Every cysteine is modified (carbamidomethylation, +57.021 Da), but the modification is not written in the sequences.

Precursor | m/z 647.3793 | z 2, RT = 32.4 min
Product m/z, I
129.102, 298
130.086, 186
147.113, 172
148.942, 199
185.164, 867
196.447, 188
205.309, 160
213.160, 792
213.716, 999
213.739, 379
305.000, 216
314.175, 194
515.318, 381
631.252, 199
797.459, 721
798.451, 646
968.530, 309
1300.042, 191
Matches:
  LVLGNPANPATVK (90%)
Calculated monoisotopic mass: 1292.7452 Da
Explained intensity: 53%
Bond coverage: 5 of 12
Species: Mycobacterium tuberculosis
Marked peaks: y1-18 129.102; y1-17 130.086; y1 147.113; a2 185.164; b2 213.160; y5 515.318; y8 797.459; y10 968.530

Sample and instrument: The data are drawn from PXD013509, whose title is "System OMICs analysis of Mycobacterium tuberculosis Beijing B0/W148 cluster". The sample is from Mycobacterium tuberculosis. Recorded for this sample: material: cells; medium: Middlebrook 7H9 with OADC; extract: whole-cell lysate, in-gel trypsin digest. The proteins underwent trypsin digestion. Note that the instrument was Q Exactive.